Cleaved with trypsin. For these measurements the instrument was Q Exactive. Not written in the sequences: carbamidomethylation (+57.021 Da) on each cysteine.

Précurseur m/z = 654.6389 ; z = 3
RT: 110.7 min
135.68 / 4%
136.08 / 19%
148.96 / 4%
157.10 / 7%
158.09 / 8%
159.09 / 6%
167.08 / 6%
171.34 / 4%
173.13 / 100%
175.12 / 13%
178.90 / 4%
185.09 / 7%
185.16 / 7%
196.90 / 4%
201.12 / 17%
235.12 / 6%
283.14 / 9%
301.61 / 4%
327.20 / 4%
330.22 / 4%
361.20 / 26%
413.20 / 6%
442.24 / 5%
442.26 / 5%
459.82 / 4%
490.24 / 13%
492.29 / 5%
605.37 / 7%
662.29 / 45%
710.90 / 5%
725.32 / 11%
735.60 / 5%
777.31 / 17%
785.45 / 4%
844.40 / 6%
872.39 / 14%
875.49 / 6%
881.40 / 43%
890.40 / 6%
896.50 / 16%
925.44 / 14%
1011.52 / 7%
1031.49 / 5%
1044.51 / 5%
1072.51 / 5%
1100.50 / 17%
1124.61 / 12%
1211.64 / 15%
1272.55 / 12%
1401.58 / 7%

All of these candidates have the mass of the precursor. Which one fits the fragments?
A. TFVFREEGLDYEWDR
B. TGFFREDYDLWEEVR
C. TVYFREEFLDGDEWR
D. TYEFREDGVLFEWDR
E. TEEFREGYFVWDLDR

Option C, TVYFREEFLDGDEWR. In terms of matched b and y ions, the counts are 1 for A, 1 for B, 10 for C, 1 for D and 1 for E.

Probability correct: 0.99
Annotation:
* 175.12 = y1
* 361.20 = y2
* 490.24 = y3
* 662.29 = y5
* 777.31 = y6
* 890.40 = y7
* 881.40 = y13++
* 201.12 = b2
* 925.44 = b7
* 1072.51 = b8
* 158.09 = y1-NH3
* 872.39 = y7-H2O
* 173.13 = a2
* 1044.51 = a8
* 136.08 = Imm-Y
* 159.09 = Imm-W